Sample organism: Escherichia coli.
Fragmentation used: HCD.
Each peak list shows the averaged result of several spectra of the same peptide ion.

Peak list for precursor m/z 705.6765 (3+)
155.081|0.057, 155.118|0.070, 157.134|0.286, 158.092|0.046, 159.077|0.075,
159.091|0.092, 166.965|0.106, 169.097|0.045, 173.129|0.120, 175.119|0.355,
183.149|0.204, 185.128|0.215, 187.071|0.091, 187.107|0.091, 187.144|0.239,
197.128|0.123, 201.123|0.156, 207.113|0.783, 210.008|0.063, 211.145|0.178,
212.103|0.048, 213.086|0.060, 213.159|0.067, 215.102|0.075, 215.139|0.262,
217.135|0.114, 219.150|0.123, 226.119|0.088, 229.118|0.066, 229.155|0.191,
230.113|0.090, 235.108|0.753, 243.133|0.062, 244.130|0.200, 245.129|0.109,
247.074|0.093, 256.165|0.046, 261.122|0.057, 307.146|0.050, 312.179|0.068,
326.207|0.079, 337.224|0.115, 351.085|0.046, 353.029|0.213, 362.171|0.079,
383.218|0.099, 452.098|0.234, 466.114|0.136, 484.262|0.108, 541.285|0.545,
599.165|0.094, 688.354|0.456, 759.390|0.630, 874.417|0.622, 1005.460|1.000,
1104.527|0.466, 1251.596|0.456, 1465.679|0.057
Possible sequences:
  KYAALCDVFVMDAFGTAHR | 99%
Mods: none
Molecular formula: C95H143N25O26S2
Intensity explained: 67%
Protein: Phosphoglycerate kinase (pgk, P0A799)
Residues: 128-146
Protein's organism: Escherichia coli
Order taken from the database: K1-C6, D7-V8
Peak annotations:
175.119 y1
312.179 y2
383.218 y3
484.262 y4
541.285 y5
688.354 y6
759.390 y7
874.417 y8
1005.460 y9
1104.527 y10
1251.596 y11
1465.679 y13
158.092 y1-NH3
157.134 internal-AL-CO
159.077 internal-GT
185.128 internal-AL
187.071 internal-DA
187.107 internal-DV-CO
207.113 internal-YA-CO
212.103 internal-GTA-H2O
215.102 internal-DV
230.113 internal-GTA
235.108 internal-YA
247.074 internal-MD
256.165 internal-AAL
362.171 internal-DVF